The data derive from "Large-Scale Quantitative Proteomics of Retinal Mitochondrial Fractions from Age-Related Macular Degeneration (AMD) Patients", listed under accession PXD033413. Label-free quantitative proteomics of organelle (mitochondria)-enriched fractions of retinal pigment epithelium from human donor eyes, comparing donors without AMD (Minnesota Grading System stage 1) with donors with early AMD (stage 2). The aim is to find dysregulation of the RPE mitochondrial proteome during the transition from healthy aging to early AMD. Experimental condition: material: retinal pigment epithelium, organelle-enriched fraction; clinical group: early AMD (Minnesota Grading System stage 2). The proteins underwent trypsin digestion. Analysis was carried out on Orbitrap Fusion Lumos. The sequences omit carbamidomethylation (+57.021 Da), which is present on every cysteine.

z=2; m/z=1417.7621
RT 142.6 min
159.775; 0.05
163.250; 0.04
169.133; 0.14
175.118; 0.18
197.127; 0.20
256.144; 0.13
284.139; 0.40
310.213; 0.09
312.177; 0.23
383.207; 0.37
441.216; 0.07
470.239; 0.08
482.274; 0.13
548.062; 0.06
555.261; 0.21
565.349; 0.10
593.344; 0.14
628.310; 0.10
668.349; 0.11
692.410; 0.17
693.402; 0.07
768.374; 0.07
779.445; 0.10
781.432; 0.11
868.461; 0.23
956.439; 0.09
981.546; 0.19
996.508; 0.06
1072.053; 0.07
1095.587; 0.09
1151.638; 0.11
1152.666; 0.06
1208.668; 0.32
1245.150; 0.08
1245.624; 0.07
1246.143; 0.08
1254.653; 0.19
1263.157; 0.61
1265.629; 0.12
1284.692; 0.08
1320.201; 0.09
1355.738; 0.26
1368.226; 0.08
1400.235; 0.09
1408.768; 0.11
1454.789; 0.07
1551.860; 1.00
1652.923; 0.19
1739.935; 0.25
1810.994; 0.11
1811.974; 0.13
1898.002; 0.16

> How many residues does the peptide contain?
Residue count: 27.

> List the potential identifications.
VPIPWVSGTSASTPVFGGILSLINEHR (confidence 0.99)

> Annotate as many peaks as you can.
1551.860: y14, 1263.157: y24^2, 284.139: int. PW, 383.207: int. PWV, 1208.668: y11, 1355.738: y12, 1739.935: y16, 312.177: y2, 868.461: y7, 555.261: y4, 197.127: b2, 1254.653: y24-NH3^2, 1652.923: y15, 981.546: y8, 175.118: y1, 692.410: b6, 1898.002: y18, 169.133: a2, 593.344: b5, 256.144: int. PW-CO, 668.349: y5, 1810.994: y17, 781.432: y6, 1408.768: parent-H2O^2, 1151.638: y10, 565.349: a5, 628.310: int. PWVSGT, 779.445: b7, 310.213: b3, 1095.587: b11, 1368.226: y26^2, 470.239: int. PWVS, 441.216: y3, 1072.053: y21^2, 1454.789: y13

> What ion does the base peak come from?
Identity of m/z 1551.860: y14 - the last 14 residues (PVFGGILSLINEHR), charge 1+.